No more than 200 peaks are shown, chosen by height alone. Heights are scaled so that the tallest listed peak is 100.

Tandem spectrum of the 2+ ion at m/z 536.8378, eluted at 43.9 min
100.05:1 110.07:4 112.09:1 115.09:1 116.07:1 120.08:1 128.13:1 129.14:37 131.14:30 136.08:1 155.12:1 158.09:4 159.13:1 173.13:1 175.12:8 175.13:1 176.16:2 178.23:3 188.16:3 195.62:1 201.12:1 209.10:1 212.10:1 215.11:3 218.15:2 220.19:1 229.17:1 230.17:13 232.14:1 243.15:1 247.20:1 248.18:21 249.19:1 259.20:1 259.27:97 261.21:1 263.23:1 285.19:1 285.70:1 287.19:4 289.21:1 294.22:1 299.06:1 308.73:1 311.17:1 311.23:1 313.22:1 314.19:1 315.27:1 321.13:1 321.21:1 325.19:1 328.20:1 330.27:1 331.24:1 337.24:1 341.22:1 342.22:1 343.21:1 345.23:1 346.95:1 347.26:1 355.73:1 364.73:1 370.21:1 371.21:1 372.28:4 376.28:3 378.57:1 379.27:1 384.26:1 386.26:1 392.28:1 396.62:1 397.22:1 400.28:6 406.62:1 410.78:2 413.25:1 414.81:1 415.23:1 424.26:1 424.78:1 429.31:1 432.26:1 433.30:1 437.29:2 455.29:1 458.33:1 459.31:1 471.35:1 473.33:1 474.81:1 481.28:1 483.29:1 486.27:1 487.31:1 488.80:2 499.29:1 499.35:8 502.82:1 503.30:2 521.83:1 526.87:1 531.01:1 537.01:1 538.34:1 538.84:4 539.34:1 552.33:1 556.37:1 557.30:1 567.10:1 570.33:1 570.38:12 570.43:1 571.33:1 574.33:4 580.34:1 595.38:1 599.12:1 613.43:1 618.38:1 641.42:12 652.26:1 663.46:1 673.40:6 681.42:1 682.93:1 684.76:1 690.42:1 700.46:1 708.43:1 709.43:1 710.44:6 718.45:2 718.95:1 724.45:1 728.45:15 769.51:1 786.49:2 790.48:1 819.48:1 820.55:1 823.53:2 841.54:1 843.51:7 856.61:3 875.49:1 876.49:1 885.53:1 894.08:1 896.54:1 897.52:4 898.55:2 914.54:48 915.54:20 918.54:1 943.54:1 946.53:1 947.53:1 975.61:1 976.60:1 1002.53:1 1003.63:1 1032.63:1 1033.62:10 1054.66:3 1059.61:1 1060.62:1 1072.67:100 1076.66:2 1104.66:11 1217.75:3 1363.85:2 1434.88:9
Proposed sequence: [TMT6plex]-GIVAASLGR
How sure: 0.99
Next best: none found
Calculated mass: 1071.6603 Da
Error: +0.7 ppm
Intensity explained: 46%
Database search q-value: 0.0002
Protein match: CTP synthase (pyrG, P13242)
Residues: 18-26
Protein's organism: Bacillus subtilis
Observed mass: 1071.661 Da
Order not fixed by the main ion series: none
Peak labels:
immonium R-NH3 112.09
tag reporter 128.13
tag reporter 129.14
tag reporter 131.14
y1-NH3 158.09
y1 175.12
y2-NH3 215.11
intact tag 230.17
y2 232.14
y5-H2O^2+ 243.15
a1 259.20
b1 287.19
y3-NH3 328.20
y3 345.23
a2 372.28
b2 400.28
y4-NH3 415.23
y4 432.26
a3 471.35
y5-NH3 486.27
b3 499.35
y5 503.30
y6-NH3 557.30
b4 570.38
y6 574.33
a5 613.43
b5 641.42
y7 673.40
a6 700.46
b6-H2O 710.44
b6 728.45
y8 786.49
b7-H2O 823.53
b7 841.54
precursor 1072.67

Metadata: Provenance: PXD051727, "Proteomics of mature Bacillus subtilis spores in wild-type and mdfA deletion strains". The sample was taken from Bacillus subtilis PY79. Recorded for this sample: strain: PY79; material: mature spores; extract: high pH reversed-phase peptide fraction; fraction: 8. Enzyme: trypsin. Which instrument? Orbitrap Fusion.